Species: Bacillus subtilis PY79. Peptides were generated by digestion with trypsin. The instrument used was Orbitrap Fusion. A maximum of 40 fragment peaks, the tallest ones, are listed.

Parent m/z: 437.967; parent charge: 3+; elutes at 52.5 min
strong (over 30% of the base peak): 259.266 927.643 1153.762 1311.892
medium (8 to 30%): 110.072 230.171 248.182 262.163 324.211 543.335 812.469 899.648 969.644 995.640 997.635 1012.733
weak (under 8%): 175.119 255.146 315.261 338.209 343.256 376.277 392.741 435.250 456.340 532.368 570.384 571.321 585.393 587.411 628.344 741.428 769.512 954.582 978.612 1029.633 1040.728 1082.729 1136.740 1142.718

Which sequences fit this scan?
[+229.1629]-LLNK[+229.1629]IPR
Est. probability: 0.99

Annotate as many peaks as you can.
1311.892,parent
927.643,b4
230.171,cleaved tag
899.648,a4
1012.733,a5
969.644,y6
175.119,y1
343.256,b1
1040.728,b5
456.340,b2
255.146,y2-17
315.261,a1
570.384,b3

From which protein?
DNA integrity scanning protein DisA (disA, P37573), residues 296 to 302.

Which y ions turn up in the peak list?
y1 and y6.

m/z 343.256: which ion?
What appears at m/z 343.256 is b1, namely the first residue (L), charge 1+.